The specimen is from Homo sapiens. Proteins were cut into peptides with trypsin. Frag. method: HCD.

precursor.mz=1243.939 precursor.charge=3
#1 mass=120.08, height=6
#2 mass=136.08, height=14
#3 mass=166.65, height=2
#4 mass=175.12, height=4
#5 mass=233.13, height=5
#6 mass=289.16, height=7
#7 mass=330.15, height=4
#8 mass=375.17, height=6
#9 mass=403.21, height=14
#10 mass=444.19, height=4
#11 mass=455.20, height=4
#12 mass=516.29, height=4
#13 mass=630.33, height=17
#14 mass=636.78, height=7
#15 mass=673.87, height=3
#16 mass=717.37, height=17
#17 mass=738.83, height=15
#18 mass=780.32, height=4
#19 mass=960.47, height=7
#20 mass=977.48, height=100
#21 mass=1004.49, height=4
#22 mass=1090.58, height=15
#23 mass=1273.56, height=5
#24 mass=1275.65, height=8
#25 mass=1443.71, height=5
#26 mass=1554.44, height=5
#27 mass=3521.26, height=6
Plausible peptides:
1. NPYSFQSDVYAFGIVLYELM[+15.9949]TGQLPYSNINNR (0.90)
PTMs: oxidation on M20; Formula: C170H249N41O52S; Bond coverage: 10 of 31; Measured neutral mass: 3728.795 Da
Peak annotations:
#1 mass=120.08, height=6 "imm(F)"
#2 mass=136.08, height=14 "imm(Y)"
#3 mass=166.65, height=2 "?"
#4 mass=175.12, height=4 "y1"
#5 mass=233.13, height=5 "?"
#6 mass=289.16, height=7 "y2"
#7 mass=330.15, height=4 "?"
#8 mass=375.17, height=6 "b3"
#9 mass=403.21, height=14 "y3"
#10 mass=444.19, height=4 "b4-H2O"
#11 mass=455.20, height=4 "?"
#12 mass=516.29, height=4 "y4"
#13 mass=630.33, height=17 "y5"
#14 mass=636.78, height=7 "?"
#15 mass=673.87, height=3 "?"
#16 mass=717.37, height=17 "y6"
#17 mass=738.83, height=15 "?"
#18 mass=780.32, height=4 "?"
#19 mass=960.47, height=7 "y8-NH3"
#20 mass=977.48, height=100 "y8"
#21 mass=1004.49, height=4 "?"
#22 mass=1090.58, height=15 "y9"
#23 mass=1273.56, height=5 "?"
#24 mass=1275.65, height=8 "y11"
#25 mass=1443.71, height=5 "?"
#26 mass=1554.44, height=5 "?"
#27 mass=3521.26, height=6 "?"